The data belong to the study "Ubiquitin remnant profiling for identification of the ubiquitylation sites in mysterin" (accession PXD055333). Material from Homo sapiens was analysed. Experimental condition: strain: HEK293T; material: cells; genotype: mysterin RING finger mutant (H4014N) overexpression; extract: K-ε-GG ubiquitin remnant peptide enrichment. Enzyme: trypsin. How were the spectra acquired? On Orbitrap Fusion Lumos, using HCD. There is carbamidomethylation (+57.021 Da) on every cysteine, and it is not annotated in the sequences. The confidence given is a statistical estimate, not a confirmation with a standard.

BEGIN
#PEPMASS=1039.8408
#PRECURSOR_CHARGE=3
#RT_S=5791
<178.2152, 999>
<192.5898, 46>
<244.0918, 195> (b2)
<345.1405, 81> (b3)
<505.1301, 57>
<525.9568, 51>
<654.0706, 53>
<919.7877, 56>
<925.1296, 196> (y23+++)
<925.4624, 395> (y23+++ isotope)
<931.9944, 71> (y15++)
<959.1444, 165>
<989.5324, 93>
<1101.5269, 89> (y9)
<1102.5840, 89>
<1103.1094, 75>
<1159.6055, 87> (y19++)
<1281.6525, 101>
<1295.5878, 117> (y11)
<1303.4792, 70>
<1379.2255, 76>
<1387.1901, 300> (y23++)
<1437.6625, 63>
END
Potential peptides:
- DQTPDENDQVIVK(+114.04)IIGHFYASQMAQR [0.60]
Measured neutral mass: 3116.501 Da